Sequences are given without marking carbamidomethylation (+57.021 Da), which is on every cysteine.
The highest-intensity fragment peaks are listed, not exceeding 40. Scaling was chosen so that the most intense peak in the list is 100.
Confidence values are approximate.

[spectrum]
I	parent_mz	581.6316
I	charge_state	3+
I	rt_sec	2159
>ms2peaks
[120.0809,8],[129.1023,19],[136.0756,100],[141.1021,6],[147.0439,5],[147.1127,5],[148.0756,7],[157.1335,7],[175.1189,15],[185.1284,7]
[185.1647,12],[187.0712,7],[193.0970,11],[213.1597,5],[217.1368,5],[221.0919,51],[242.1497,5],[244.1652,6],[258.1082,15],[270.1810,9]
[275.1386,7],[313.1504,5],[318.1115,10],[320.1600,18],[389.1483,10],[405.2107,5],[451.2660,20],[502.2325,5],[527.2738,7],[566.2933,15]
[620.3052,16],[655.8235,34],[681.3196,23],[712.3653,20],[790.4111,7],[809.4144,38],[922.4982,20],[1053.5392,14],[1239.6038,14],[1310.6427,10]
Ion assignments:
y1+ +R: 175.1189
y3+ +LY: 451.2660
y4+ +D: 566.2933
y5+ +D: 681.3196
y6+ +K: 809.4144
y6++: 405.2107
y7+ +I: 922.4982
y8+ +M: 1053.5392
y8++: 527.2738
y10+ +GE: 1239.6038
y10++: 620.3052
y11+ +A: 1310.6427
y11++: 655.8235
y12++ +I: 712.3653
y14++ +GV: 790.4111
b2+ +YG: 221.0919
b3+ +V: 320.1600
y4-NH3++: 275.1386
a2+: 193.0970
internal IA-CO: 157.1335
internal IA: 185.1284
internal VI-CO: 185.1647
internal GE: 187.0712
internal VI: 213.1597
internal IAG: 242.1497
internal AGE: 258.1082
internal GVI: 270.1810
internal GEM: 318.1115
internal AGEM: 389.1483
imm. Y: 136.0756
Best match: YGVIAGEMIKDDLYR [secure, 99%]
Mods: none
Elemental formula: C78H123N19O24S
Theoretical neutral mass: 1741.8709 Da
Bond coverage: 12 of 14
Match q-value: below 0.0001
Protein: UTP--glucose-1-phosphate uridylyltransferase (galU, B6EM52)
Residues: 169-183
Protein's organism: Aliivibrio salmonicida

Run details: Sample from Aliivibrio salmonicida LFI1238. Recorded for this sample: strain: LFI1238; medium: minimal medium with 1% beta-chitin as sole carbon source; time: mid-exponential phase. The sample was digested using trypsin. Instrument: Q Exactive (fragmentation by HCD).